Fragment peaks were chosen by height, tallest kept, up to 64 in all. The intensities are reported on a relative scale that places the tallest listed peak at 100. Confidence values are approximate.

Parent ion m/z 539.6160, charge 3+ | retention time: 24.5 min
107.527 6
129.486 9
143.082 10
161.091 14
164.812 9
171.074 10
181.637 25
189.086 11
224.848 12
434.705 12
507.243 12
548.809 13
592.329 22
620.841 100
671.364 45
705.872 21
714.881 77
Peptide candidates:
1. STSTGSSTARPGLAAPR (0.90)
Theoretical neutral mass: 1615.8278 Da; Precursor mass error: -1.0 ppm; Share of listed intensity explained: 79%; Backbone bonds with an ion: 5 of 16; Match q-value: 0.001; Specificity: one end was not made by the enzyme; Residues whose order the peaks leave open: S1-T2, S7-R17
Marked peaks:
548.809 → y11++
592.329 → y12++
620.841 → y13++
671.364 → y14++
714.881 → y15++
189.086 → b2+
705.872 → y15-H2O++
171.074 → b2-H2O+
161.091 → a2+
143.082 → int AA

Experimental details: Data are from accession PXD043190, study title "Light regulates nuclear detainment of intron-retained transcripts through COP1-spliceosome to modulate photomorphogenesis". The sample analysed here came from Arabidopsis thaliana. Sample conditions: genotype: DCS2 overexpression (YFP tag); treatment: immunoprecipitation bait DCS2 (YFP tag). enzyme=trypsin. Acquisition details: instrument Orbitrap Fusion, fragmentation HCD.